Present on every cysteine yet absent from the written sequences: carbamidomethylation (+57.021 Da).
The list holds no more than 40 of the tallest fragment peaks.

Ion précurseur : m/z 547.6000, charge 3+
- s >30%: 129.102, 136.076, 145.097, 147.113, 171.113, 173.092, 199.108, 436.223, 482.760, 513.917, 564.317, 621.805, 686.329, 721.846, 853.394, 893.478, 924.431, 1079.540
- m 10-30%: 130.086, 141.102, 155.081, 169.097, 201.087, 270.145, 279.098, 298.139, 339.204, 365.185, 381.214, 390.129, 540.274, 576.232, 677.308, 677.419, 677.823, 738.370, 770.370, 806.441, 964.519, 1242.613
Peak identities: 147.113 y1; 365.185 y3; 436.223 y4; 564.317 y5; 339.204 y6²⁺; 806.441 y7; 893.478 y8; 964.519 y9; 482.760 y9²⁺; 1079.540 y10; 540.274 y10²⁺; 1242.613 y11; 621.805 y11²⁺; 686.329 y12²⁺; 721.846 y13²⁺; 770.370 y14²⁺; 513.917 y14³⁺; 199.108 b2; 270.145 b3; 129.102 y1-H2O; 130.086 y1-NH3; 171.113 a2; 141.102 int. PA-CO; 169.097 int. PA; 173.092 int. AQ[+0.9840]-CO; 201.087 int. AQ[+0.9840]; 279.098 int. YD; 298.139 int. PAQ[+0.9840]; 576.232 int. PAQ[+0.9840]YD; 136.076 imm(Y)
Hits: {"TPAQ[+0.9840]YDASELKASMK": "very strong"}
Modified residues: deamidation on Q4
Calculated monoisotopic mass: 1639.7763 Da
Matched intensity: 78%
Precursor neutral mass: 1639.778 Da

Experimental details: The material is from Homo sapiens. Proteolysis was carried out with trypsin. Fragmentation: HCD.